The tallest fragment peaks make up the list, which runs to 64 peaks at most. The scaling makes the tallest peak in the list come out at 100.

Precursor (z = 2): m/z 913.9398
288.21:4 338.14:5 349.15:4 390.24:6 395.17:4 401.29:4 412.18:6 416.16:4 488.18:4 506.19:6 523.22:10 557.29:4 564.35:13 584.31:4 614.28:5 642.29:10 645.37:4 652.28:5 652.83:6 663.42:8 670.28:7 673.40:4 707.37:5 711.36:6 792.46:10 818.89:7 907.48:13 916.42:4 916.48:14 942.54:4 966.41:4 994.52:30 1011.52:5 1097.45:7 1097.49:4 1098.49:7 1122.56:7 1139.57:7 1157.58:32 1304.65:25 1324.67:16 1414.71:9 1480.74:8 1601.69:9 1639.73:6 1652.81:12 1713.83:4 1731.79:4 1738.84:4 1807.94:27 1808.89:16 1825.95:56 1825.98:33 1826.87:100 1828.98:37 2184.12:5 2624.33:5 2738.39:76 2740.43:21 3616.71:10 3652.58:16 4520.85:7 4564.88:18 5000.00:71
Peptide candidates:
1. SSYGQFYSDEVYIIR (99%)
Calculated mass: 1825.8523 Da | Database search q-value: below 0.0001 | Measured neutral mass: 1825.865 Da | Order taken from the database: G4-Q5, I14-R15
Ions assigned: 288.21 -> y2, 401.29 -> y3, 564.35 -> y4, 663.42 -> y5, 792.46 -> y6, 907.48 -> y7, 994.52 -> y8, 1157.58 -> y9, 1304.65 -> y10, 652.83 -> y10^2, 1652.81 -> y13, 338.14 -> b3, 523.22 -> b5, 670.28 -> b6, 1139.57 -> y9-H2O, 1414.71 -> y11-H2O, 506.19 -> b5-NH3, 652.28 -> b6-H2O, 642.29 -> a6, 1826.87 -> p, 349.15 -> internal-YGQ, 390.24 -> internal-YII

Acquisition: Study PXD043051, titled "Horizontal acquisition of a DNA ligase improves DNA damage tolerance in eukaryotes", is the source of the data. Sample source (organism): Adineta vaga. Recorded for this sample: material: whole animal soluble protein extract. The digestion used trypsin. Acquired on timsTOF Pro.